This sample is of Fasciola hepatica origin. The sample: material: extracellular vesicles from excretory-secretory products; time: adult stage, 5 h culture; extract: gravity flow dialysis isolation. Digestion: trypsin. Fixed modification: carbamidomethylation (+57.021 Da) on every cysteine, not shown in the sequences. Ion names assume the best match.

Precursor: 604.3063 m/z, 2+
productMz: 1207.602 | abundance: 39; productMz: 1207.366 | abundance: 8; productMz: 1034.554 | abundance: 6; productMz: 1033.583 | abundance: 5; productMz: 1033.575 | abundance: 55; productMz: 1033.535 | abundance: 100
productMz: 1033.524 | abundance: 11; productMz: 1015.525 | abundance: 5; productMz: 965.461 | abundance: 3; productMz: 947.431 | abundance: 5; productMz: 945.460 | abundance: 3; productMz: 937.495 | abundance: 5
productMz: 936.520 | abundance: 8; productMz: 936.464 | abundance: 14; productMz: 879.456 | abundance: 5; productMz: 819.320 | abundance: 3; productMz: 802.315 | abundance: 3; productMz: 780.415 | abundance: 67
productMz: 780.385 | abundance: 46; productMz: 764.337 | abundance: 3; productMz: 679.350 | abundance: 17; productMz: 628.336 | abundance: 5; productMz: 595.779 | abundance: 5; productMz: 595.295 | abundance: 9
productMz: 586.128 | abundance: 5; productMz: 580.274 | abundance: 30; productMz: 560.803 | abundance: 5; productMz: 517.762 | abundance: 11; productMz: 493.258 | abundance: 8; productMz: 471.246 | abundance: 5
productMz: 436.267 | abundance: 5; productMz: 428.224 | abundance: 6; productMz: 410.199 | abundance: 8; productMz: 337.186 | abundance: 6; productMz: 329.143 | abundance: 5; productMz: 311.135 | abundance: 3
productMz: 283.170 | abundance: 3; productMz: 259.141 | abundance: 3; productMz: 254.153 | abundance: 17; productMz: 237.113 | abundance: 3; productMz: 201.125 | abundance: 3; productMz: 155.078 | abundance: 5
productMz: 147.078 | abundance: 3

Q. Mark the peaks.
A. y(4) (493.258), y(5) +S (580.274), y(6) +V (679.350), y(7) +T (780.415), y(8) +V (879.456), y(10) +PG (1033.535), b(4) (329.143), b(7) +VTV (628.336), y(10)-H2O (1015.525), b(4)-H2O (311.135), b(5)-H2O (410.199), a(2) (147.078), precursor-H2O++ (595.295), precursor (1207.602)

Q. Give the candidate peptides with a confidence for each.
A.
#1 SSPGVTVSFGNR (0.99)